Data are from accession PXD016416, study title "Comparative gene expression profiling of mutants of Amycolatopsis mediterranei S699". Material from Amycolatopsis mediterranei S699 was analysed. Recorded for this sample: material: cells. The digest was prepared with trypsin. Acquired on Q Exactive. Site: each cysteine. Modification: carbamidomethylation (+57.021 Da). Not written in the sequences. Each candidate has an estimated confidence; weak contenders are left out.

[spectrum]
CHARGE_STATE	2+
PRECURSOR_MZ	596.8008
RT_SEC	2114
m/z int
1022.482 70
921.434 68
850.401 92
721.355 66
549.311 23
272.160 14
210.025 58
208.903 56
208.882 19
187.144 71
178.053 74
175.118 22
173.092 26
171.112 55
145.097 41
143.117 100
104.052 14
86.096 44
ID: AVTAEGDVFGAR
How sure: almost certain
Mods: none; Monoisotopic mass: 1191.5884 Da; Intensity explained: 63%; Bond coverage: 6 of 11; Source protein: Chromosome partition protein Smc (smc, A0A9R0U792); Residues: 634-645; Protein's organism: Amycolatopsis mediterranei; Neutral mass: 1191.587 Da
Fragment assignments:
a2	143.117
internal TA-CO	145.097
b2	171.112
internal TA	173.092
y1	175.118
b3	272.160
y5	549.311
y7	721.355
y8	850.401
y9	921.434
y10	1022.482